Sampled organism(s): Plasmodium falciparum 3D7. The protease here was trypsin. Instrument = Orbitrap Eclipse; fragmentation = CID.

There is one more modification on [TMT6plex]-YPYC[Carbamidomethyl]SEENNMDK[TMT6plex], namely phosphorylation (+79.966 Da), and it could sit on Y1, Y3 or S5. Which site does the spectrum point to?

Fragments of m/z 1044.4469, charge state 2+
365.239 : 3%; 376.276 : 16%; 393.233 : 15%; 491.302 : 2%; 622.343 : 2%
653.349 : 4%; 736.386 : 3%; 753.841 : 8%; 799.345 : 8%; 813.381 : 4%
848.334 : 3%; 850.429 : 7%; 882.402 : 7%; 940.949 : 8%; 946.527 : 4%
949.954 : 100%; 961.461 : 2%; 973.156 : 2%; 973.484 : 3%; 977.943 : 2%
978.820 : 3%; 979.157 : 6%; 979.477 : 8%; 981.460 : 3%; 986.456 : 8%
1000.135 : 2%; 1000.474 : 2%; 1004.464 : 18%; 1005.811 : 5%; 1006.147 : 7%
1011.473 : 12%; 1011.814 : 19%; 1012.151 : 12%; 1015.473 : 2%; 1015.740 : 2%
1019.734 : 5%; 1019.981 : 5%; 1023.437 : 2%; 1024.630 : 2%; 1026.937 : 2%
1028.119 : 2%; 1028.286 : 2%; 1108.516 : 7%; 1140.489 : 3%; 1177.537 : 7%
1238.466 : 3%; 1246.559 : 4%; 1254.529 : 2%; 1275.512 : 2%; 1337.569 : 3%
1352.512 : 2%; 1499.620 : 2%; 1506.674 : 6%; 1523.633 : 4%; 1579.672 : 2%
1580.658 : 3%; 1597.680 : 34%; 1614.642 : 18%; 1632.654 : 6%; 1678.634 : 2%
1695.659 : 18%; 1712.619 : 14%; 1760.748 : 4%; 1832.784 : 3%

What is seen for b3 at 653.349, b4 at 813.381 and y8 at 1275.512 fits S5 and does not fit Y3. The ion evidence from b1 at 393.233, b3 at 653.349 and y11 at 1695.659 matches a modified S5 and not a modification on Y1. The peptide is [TMT6plex]-YPYC[Carbamidomethyl]S[Phospho]EENNMDK[TMT6plex]; the site is S5.

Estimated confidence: very strong
Peak assignments: 365.239 -> a1; 376.276 -> y1; 393.233 -> b1; 491.302 -> y2; 622.343 -> y3; 653.349 -> b3; 736.386 -> y4; 799.345 -> y11-H3PO4 2+; 813.381 -> b4; 848.334 -> y11 2+; 850.429 -> y5; 882.402 -> b5-H3PO4; 961.461 -> y6-H2O; 979.477 -> y6; 1108.516 -> y7; 1140.489 -> b7-H3PO4; 1177.537 -> y8-H3PO4; 1238.466 -> b7; 1254.529 -> b8-H3PO4; 1275.512 -> y8; 1337.569 -> y9-H3PO4; 1352.512 -> b8; 1499.620 -> b10-H3PO4; 1597.680 -> y11-H3PO4; 1614.642 -> b11-H3PO4; 1678.634 -> y11-NH3; 1695.659 -> y11; 1712.619 -> b11